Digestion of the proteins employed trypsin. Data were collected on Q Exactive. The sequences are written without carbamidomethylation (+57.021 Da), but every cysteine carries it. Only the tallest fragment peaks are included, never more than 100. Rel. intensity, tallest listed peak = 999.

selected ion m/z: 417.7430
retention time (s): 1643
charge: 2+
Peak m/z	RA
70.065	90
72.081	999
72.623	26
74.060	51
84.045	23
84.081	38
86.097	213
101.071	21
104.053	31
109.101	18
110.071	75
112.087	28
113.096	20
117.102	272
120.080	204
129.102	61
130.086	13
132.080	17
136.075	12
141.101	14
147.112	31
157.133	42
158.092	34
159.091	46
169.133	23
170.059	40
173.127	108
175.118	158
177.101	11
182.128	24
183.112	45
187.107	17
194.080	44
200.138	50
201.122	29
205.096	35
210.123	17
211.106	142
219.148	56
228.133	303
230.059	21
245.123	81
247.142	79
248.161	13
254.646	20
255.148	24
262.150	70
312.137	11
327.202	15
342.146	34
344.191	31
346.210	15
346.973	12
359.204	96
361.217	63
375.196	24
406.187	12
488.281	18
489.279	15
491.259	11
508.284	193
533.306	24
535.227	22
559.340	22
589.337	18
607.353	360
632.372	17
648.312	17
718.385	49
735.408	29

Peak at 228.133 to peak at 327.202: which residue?
Taking the difference yields 99.069, in agreement with valine (V), residue mass 99.068.

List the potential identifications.
VQVFVSR
ID confidence: very high

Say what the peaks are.
72.081 Imm-V
84.045 Imm-Q-NH3
101.071 Imm-Q
112.087 Imm-R-NH3
120.080 Imm-F
158.092 y1-NH3
175.118 y1
187.107 int VS
200.138 a2
210.123 b2-H2O
211.106 b2-NH3
219.148 int VF-CO
228.133 b2
245.123 y2-NH3
247.142 int VF
254.646 y4(2+)
262.150 y2
327.202 b3
344.191 y3-NH3
346.210 int VFV
359.204 y6-H2O(2+)
361.217 y3
491.259 y4-NH3
508.284 y4
589.337 y5-H2O
607.353 y5
718.385 y6-NH3
735.408 y6

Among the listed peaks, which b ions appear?
b2 and b3.

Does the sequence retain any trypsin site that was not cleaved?
No missed cleavages.